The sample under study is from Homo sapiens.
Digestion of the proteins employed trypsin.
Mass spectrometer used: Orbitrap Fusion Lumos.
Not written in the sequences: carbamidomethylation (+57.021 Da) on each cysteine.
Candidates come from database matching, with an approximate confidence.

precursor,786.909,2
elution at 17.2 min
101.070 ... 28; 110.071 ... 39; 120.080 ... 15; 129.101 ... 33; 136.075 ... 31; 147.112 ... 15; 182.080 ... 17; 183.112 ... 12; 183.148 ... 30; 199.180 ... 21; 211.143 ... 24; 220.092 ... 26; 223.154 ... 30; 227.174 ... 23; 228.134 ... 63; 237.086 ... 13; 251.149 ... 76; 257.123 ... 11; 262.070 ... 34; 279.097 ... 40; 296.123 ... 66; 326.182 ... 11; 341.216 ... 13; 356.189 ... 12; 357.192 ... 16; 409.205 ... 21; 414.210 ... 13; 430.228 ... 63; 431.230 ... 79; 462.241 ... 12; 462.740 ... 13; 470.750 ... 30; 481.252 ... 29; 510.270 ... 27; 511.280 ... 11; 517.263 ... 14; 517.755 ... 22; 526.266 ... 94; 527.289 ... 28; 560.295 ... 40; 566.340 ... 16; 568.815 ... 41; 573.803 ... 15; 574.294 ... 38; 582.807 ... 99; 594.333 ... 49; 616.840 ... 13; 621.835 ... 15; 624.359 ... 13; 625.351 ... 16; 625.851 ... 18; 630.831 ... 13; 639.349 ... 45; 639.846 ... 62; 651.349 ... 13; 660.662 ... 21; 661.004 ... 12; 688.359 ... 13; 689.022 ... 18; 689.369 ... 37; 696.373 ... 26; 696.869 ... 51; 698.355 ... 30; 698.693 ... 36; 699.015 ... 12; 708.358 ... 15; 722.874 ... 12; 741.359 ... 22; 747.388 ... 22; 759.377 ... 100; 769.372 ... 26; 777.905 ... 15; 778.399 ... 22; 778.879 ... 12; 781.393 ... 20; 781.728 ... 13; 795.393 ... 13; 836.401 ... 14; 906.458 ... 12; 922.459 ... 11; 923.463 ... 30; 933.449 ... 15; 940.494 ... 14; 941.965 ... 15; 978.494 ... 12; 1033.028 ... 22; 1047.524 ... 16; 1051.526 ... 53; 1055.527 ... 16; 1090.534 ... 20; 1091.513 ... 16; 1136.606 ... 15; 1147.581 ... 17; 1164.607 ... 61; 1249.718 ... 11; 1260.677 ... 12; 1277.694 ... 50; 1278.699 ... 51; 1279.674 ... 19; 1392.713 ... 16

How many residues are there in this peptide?
Number of residues: 14.

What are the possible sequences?
SKQHLGGSQQLLNY
Conf.: high
Alternatives: -

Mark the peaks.
101.070 immonium Q; 110.071 immonium H; 136.075 immonium Y; 182.080 y1; 228.134 internal LGG; 279.097 y2-NH3; 296.123 y2; 326.182 b3-H2O; 341.216 internal LLN; 409.205 y3; 462.241 b9(2+); 462.740 b9(2+) isotope; 481.252 b4; 517.263 b10-H2O(2+); 517.755 b10-NH3(2+); 526.266 b10(2+); 566.340 a5; 573.803 b11-H2O(2+); 574.294 b11-NH3(2+); 582.807 b11(2+); 594.333 b5; 630.831 b12-NH3(2+); 639.349 b12(2+); 639.846 b12(2+) isotope; 651.349 b6; 696.373 b13(2+); 777.905 prec-H2O(2+); 778.399 y6; 922.459 y8; 923.463 b9; 1051.526 b10; 1136.606 a11; 1147.581 b11-NH3; 1164.607 b11; 1260.677 b12-NH3; 1277.694 b12; 1278.699 b12 isotope

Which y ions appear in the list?
y1, y2, y3, y6 and y8.

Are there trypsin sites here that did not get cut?
1 missed, following K2.